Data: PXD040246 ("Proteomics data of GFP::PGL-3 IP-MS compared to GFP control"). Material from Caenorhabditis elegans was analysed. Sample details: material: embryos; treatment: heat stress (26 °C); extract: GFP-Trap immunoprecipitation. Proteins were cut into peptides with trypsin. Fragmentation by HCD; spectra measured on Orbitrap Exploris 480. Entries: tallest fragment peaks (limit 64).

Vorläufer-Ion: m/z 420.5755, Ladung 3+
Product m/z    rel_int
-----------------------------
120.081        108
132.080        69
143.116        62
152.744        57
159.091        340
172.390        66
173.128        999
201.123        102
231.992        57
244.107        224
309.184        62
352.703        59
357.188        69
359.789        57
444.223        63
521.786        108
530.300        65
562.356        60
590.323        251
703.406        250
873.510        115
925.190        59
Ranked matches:
1. SIWGILTADRK	99%
Mods: none; Molecular formula: C57H94N16O16; Precursor mass error: +1.0 ppm; Intensity explained: 78%; Cleavages seen: 5 of 10; Species: Caenorhabditis elegans
Ion assignments: 173.128 [a2]; 159.091 [Imm-W]; 590.323 [y5]; 703.406 [y6]; 244.107 [internal-WG]; 873.510 [y8]; 521.786 [y9-NH3++]; 201.123 [b2]; 357.188 [internal-IWG]; 530.300 [y9++]; 444.223 [b4]